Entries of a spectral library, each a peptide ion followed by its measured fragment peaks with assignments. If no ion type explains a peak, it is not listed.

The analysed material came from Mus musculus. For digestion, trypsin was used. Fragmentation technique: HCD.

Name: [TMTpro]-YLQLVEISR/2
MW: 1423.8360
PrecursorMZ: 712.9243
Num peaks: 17
175.119 81 y1
245.124 34 y2-NH3
262.151 17 y2
305.214 21 cleaved tag
375.235 69 y3
440.282 20 a1
468.277 71 b1
504.277 17 y4
581.361 34 b2
703.920 30 precursor-H2O^2+
709.420 100 b3
716.429 24 y6
822.503 87 b4
844.487 33 y7
921.573 41 b5
957.573 72 y8
1050.615 66 b6
Certainty: 0.99

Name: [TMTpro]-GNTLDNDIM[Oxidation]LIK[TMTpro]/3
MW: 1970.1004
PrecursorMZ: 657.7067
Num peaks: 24
230.077 14 int DN
233.132 17 int IM[Oxidation]-CO
261.127 13 int IM[Oxidation]
305.214 5 cleaved tag
345.104 19 int DND
374.211 8 int IM[Oxidation]L
376.154 5 int DIM[Oxidation]
451.320 100 y1
458.188 6 int LDND
476.280 12 b2
559.317 6 b3-H2O
564.405 80 y2
577.327 53 b3
662.417 5 a4
677.489 43 y3
690.411 42 b4
760.526 30 y4-CH4SO
805.438 37 b5
824.524 24 y4
919.482 11 b6
1016.498 6 b7-H2O
1017.484 7 b7-NH3
1034.509 100 b7
1147.591 14 b8
Certainty: 0.99

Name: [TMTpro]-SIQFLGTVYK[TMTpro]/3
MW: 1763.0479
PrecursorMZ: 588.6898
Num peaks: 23
120.081 44 imm. F
136.076 4 imm. Y
159.076 2 int GT
233.165 3 int FL-CO
261.160 2 int FL
307.695 2 y2^2+
392.246 6 b1
451.320 27 y1
505.331 12 b2
614.383 100 y2
633.389 58 b3
713.452 11 y3
752.462 5 a4
763.430 2 b4-NH3
780.457 67 b4
814.500 4 y4
853.510 9 y5-H2O
871.521 14 y5
893.542 12 b5
950.563 7 b6
966.595 2 y6-H2O
1033.600 20 b7-H2O
1051.611 4 b7
Certainty: 0.99